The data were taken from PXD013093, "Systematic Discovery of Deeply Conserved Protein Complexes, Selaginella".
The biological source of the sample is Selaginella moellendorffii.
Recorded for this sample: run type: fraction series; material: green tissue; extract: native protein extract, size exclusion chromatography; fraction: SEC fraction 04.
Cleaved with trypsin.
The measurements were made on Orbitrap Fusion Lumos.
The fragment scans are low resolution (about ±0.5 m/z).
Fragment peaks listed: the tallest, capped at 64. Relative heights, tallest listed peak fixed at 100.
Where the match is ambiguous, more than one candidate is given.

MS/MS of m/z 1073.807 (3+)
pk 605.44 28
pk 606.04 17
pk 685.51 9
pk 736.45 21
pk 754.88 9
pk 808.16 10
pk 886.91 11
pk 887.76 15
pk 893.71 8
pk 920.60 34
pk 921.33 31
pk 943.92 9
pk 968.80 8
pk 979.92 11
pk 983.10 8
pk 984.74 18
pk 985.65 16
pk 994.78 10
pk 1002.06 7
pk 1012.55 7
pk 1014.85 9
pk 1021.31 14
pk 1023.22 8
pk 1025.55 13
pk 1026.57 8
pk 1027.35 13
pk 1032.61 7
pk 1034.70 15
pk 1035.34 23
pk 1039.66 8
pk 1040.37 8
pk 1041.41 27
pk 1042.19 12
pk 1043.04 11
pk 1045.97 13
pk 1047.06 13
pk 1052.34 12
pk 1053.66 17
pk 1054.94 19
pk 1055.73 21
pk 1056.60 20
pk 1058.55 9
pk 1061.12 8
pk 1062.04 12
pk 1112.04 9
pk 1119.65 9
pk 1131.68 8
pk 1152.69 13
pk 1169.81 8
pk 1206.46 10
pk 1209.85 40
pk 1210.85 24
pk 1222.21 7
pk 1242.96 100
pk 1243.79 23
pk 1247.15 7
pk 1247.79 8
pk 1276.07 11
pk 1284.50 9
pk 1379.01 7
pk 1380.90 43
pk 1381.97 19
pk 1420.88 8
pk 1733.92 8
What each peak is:
y9 685.51
y14 984.74
y15 +A 1055.73
y17 +PG 1209.85
y22++ 808.16
y25++ +PGA 920.60
y27++ +PM 1034.70
y31++ 1242.96
b8 736.45
b12 1152.69
b14 +PM 1380.90
b19 1733.92
y17 isotope 1210.85
b14 isotope 1381.97
Top hit: MYQGAGGAPGDM(+15.99)PMPGAGAGGYPGAGGGGAGAGAGAGPK
Probability: 75%
Lower-ranked matches: MYQGAGGAPGDMPM(+15.99)PGAGAGGYPGAGGGGAGAGAGAGPK (prob. 5%); M(+15.99)YQGAGGAPGDMPMPGAGAGGYPGAGGGGAGAGAGAGPK (prob. 5%)
The fragments leave the site open.
Source protein: Uncharacterized protein (SELMODRAFT_187834, D8RBE2)
Position in protein: 614-652
Precursor neutral mass: 3218.399 Da